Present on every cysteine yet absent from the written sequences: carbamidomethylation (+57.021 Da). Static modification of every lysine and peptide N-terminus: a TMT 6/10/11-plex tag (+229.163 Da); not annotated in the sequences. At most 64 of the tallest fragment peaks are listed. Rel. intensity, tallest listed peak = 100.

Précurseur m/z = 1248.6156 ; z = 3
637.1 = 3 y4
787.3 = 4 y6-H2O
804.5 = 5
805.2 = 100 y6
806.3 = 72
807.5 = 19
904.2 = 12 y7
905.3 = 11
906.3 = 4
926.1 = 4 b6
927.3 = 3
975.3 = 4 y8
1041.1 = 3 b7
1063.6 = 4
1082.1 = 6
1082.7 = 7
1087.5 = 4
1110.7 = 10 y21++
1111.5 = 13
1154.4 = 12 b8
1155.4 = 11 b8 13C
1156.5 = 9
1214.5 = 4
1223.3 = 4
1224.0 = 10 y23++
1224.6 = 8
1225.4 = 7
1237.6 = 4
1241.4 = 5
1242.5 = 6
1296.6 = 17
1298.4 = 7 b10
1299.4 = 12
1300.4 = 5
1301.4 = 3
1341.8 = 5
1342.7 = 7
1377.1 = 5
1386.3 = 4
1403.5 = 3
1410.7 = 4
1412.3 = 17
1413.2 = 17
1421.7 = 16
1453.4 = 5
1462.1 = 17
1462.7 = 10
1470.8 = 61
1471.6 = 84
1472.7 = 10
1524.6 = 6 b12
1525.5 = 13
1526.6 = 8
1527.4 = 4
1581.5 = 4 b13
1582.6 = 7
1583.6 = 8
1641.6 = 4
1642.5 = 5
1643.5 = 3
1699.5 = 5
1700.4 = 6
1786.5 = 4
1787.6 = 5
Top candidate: FPTSTYDLSGPEGPGPFEASQSAESAVPASSSK - 0.90
Molecular formula: C159[13C]8H253N37[15N]2O58
Calculated mass: 3742.8256 Da
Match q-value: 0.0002
Order not fixed by the main ion series: F1-Y6, S9-G10, P11-E12, P14-S25, P28-A29, S30-K33

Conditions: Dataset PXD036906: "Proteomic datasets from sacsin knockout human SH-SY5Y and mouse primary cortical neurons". This one is from Mus musculus. The peptides come from proteins digested with trypsin. Fragmented by CID. Fragment tolerance: 0.5 m/z.